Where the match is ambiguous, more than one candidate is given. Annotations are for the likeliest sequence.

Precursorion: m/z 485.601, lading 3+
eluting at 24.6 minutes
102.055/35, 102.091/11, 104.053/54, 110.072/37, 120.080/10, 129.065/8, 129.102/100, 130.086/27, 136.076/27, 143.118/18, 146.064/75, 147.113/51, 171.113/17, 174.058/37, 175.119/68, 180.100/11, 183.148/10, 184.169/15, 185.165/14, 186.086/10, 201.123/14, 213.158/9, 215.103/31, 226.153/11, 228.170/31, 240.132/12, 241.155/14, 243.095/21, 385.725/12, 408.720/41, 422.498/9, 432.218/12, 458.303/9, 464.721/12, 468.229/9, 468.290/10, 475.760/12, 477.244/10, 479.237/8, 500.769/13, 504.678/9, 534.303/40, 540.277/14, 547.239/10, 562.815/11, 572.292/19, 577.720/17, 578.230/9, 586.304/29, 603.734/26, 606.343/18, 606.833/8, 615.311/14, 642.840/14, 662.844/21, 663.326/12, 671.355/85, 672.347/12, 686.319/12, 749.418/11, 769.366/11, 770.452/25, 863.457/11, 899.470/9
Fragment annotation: 110.072 = imm H, 136.076 = imm Y, 143.118 = a(2)+, 171.113 = b(2)+, 175.119 = y(1)+, 500.769 = y(8)++, 534.303 = y(4)+, 586.304 = y(10)++, 642.840 = y(11)++, 662.844 = y(12)-NH3++, 671.355 = y(12)++, 749.418 = y(6)+, 863.457 = y(7)+
Peptide: IGIGNHNSKPVYR
Match confidence: very strong, 99%
Modifications: none
Molecular formula: C64H103N21O18
Calculated monoisotopic mass: 1453.7790 Da
Matched intensity: 28%
Bonds covered: 8 of 12
Organism: Mus musculus

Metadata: Origin (species): Mus musculus. The sample: strain: C57BL/6; material: jejunum enterocytes. Cleavage enzyme: trypsin. Method used for fragmentation: HCD.